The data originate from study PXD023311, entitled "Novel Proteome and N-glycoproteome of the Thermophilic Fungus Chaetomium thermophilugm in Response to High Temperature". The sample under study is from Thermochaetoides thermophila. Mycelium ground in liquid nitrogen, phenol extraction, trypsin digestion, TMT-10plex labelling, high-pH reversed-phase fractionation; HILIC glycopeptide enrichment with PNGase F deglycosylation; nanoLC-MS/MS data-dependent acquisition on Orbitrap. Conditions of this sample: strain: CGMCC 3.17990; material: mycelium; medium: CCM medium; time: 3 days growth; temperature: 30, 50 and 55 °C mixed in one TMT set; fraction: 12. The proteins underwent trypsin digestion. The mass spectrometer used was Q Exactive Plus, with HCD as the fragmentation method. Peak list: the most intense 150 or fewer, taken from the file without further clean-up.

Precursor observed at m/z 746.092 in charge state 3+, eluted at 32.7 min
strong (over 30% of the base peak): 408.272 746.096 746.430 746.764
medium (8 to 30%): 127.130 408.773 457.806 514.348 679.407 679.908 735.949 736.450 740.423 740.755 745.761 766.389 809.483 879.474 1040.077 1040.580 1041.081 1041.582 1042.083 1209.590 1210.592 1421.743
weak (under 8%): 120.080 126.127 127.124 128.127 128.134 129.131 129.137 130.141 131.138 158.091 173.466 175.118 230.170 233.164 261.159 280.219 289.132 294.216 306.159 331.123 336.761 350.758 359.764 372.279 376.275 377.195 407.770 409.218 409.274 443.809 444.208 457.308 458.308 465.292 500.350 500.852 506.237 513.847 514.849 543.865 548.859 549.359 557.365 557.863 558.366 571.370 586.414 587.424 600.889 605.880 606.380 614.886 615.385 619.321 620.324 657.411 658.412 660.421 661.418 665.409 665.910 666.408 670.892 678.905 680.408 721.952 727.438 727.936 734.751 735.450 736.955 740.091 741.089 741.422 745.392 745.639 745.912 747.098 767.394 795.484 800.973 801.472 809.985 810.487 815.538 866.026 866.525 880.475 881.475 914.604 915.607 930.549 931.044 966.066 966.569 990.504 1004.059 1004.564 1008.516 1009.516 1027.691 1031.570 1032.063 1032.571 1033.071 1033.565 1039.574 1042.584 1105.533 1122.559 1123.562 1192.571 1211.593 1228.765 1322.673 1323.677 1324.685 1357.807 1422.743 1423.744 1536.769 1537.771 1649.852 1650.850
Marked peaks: 175.118: y1 | 306.159: y2 | 377.195: y3 | 506.237: y4 | 619.321: y5 | 766.389: y6 | 879.474: y7 | 1008.516: y8 | 1122.559: y9 | 1209.590: y10 | 1322.673: y11 | 1421.743: y12 | 1536.769: y13 | 1649.852: y14 | 587.424: b1 | 294.216: b1^2 | 350.758: b2^2 | 815.538: b3 | 408.272: b3^2 | 914.604: b4 | 457.806: b4^2 | 1027.691: b5 | 514.348: b5^2 | 557.863: b6^2 | 1228.765: b7 | 614.886: b7^2 | 1357.807: b8 | 679.407: b8^2 | 735.949: b9^2 | 809.483: b10^2 | 866.026: b11^2 | 930.549: b12^2 | 966.066: b13^2 | 158.091: y1-NH3 | 289.132: y2-NH3 | 990.504: y8-H2O | 1105.533: y9-NH3 | 1192.571: y10-NH3 | 548.859: b6-H2O^2 | 605.880: b7-H2O^2 | 670.892: b8-NH3^2 | 727.438: b9-NH3^2 | 800.973: b10-NH3^2 | 740.091: parent-H2O^3 | 740.423: parent-NH3^3 | 746.096: parent^3 | 233.164: int(LF-CO) | 261.159: int(LF) | 331.123: int(SNE) | 444.208: int(ISNE) | 120.080: immonium F | 230.170: tag ion | 126.127: tag reporter | 127.124: tag reporter | 127.130: tag reporter | 128.127: tag reporter | 128.134: tag reporter | 129.131: tag reporter | 129.137: tag reporter | 130.141: tag reporter | 131.138: tag reporter | 408.773: b3^2 isotope | 409.274: b3^2 2nd isotope | 458.308: b4^2 isotope | 514.849: b5^2 isotope | 549.359: b6-H2O^2 isotope | 558.366: b6^2 isotope | 606.380: b7-H2O^2 isotope | 615.385: b7^2 isotope | 620.324: y5 isotope | 679.908: b8^2 isotope | 680.408: b8^2 2nd isotope | 727.936: b9-NH3^2 isotope | 736.450: b9^2 isotope | 736.955: b9^2 2nd isotope | 740.755: parent-NH3^3 isotope | 741.089: parent-NH3^3 2nd isotope | 741.422: parent-NH3^3 3rd isotope | 746.430: parent^3 isotope | 746.764: parent^3 2nd isotope | 747.098: parent^3 3rd isotope | 767.394: y6 isotope | 801.472: b10-NH3^2 isotope | 809.985: b10^2 isotope | 810.487: b10^2 2nd isotope | 866.525: b11^2 isotope | 880.475: y7 isotope | 881.475: y7 2nd isotope | 915.607: b4 isotope | 931.044: b12^2 isotope | 966.569: b13^2 isotope | 1009.516: y8 isotope | 1123.562: y9 isotope | 1210.592: y10 isotope | 1211.593: y10 2nd isotope | 1323.677: y11 isotope | 1324.685: y11 2nd isotope | 1422.743: y12 isotope | 1423.744: y12 2nd isotope | 1537.771: y13 isotope | 1650.850: y14 isotope
Best candidate: [+229.1629]-K[+229.1629]LDVISNELFIEAMR
Est. probability: 90%
Theoretical neutral mass: 2235.2703 Da | Intensity explained: 81% | Source protein: Fructose-1,6-bisphosphatase (CTHT_0042460, G0SAJ0) | Residues: 82-96 | Protein's organism: Chaetomium thermophilum | Measured neutral mass: 2235.254 Da | Residues whose order the peaks leave open: none